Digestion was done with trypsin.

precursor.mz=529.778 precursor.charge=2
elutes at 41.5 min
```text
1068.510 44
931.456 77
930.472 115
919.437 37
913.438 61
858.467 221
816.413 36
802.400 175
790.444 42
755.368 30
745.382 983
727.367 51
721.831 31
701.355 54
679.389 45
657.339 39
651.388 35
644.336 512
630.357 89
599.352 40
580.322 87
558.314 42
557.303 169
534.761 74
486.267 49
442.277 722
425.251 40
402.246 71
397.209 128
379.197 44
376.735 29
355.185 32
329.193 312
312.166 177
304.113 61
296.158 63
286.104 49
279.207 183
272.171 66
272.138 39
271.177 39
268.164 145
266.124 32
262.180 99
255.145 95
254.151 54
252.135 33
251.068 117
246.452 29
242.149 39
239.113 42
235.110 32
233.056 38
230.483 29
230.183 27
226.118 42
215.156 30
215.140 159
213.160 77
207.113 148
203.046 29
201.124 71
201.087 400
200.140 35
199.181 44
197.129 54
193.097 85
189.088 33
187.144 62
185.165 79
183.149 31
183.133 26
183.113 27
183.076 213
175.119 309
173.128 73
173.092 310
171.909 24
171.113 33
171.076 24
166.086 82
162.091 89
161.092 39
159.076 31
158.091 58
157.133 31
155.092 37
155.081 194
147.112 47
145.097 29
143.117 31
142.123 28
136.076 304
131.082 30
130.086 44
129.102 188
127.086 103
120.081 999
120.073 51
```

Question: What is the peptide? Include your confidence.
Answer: EAITSDIGPR, probability 99%

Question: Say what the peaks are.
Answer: 745.382 -> y7; 442.277 -> y4; 644.336 -> y6; 201.087 -> b2; 329.193 -> y3; 173.092 -> a2; 175.119 -> y1; 858.467 -> y8; 183.076 -> b2-18; 155.081 -> GP internal; 312.166 -> y3-17; 557.303 -> y5; 215.140 -> IT internal; 268.164 -> IGP internal; 397.209 -> b4-18; 127.086 -> GP-28 internal; 255.145 -> y2-17; 272.171 -> y2; 296.158 -> b3-18; 187.144 -> IT-28 internal; 304.113 -> TSD internal; 158.091 -> y1-17; 197.129 -> IT-18 internal; 727.367 -> y7-18; 286.104 -> TSD-18 internal; 425.251 -> y4-17; 161.092 -> TS-28 internal; 171.113 -> IG internal; 189.088 -> TS internal; 143.117 -> IG-28 internal; 171.076 -> TS-18 internal